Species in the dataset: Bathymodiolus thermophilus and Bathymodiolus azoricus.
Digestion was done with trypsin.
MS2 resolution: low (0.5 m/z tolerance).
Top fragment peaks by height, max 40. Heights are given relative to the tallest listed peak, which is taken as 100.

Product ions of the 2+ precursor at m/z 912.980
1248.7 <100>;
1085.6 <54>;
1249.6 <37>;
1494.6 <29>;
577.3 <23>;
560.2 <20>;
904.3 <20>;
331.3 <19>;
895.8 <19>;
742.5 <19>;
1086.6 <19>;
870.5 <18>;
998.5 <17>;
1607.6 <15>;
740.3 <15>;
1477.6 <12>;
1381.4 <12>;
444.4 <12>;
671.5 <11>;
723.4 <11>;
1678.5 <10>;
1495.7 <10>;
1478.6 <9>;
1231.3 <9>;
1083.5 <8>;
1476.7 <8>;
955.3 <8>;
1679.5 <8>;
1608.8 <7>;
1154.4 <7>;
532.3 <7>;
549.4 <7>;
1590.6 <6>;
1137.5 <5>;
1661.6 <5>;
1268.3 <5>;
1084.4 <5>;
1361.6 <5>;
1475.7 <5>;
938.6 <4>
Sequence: YADNIYSQQANLILAK 0.99
Calculated mass: 1823.9418 Da
Measured neutral mass: 1823.945 Da
Order not fixed by the main ion series: Y1-D3, N11-L12, A15-K16
Ions assigned:
m/z 1248.7: y11
m/z 1085.6: y10
m/z 1249.6: y11+i
m/z 1494.6: b13
m/z 577.3: b5
m/z 560.2: b5-NH3
m/z 904.3: precursor-H2O²⁺
m/z 331.3: y3
m/z 742.5: y7
m/z 1086.6: y10+i
m/z 870.5: y8
m/z 998.5: y9
m/z 1607.6: b14
m/z 740.3: b6
m/z 1477.6: b13-NH3
m/z 1381.4: b12
m/z 444.4: y4
m/z 671.5: y6
m/z 723.4: b6-NH3
m/z 1495.7: b13+i
m/z 1478.6: b13-NH3+i
m/z 1083.5: b9
m/z 1476.7: b13-H2O
m/z 955.3: b8
m/z 1608.8: b14+i
m/z 1154.4: b10
m/z 549.4: a5
m/z 1137.5: b10-NH3
m/z 1084.4: b9+i
m/z 1361.6: y12
m/z 1475.7: y13
m/z 938.6: b8-NH3